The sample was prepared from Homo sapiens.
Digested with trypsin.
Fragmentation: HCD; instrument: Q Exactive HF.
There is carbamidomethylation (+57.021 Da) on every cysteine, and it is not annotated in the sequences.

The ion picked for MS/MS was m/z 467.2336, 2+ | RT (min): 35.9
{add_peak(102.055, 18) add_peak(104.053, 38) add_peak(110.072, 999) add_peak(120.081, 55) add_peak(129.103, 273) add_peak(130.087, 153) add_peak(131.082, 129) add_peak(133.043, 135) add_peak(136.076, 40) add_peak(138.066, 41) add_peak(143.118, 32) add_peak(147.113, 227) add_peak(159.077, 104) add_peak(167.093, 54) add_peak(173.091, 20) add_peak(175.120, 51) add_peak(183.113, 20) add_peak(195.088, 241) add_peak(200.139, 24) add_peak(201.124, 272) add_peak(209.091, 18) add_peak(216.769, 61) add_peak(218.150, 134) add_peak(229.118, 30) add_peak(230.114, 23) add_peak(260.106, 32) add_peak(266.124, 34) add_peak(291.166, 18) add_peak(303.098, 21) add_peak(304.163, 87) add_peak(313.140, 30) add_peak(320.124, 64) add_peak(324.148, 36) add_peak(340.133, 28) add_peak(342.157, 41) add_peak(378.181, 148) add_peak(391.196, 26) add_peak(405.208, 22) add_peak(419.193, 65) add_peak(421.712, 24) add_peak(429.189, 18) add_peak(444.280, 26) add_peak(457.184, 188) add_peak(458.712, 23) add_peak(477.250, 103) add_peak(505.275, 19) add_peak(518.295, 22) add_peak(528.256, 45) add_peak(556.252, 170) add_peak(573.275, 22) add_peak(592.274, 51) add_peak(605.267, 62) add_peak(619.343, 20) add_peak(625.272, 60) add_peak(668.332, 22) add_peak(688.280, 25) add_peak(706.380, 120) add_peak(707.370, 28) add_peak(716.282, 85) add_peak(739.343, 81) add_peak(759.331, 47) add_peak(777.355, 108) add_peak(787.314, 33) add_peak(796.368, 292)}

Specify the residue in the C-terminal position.
Residue: lysine (K).

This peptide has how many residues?
Residues: 7.

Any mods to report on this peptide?
None.

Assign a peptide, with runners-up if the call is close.
HQYPNFK, probable, 85%

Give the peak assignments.
* 110.072 = imm(H)
* 120.081 = imm(F)
* 129.103 = y1-H2O
* 130.087 = y1-NH3
* 136.076 = imm(Y)
* 147.113 = y1
* 266.124 = b2
* 391.196 = y3-NH3
* 429.189 = b3
* 458.712 = prec-NH3++
* 505.275 = y4
* 668.332 = y5
Another precursor seems to contribute: HGFDVCAK [z=2] - b2 195.088, y2 218.150, b3 342.157, y3 378.181, b4 457.184, y4 477.250, b5 556.252, y5 592.274, b6 716.282, y6 739.343, b7 787.314, y7 796.368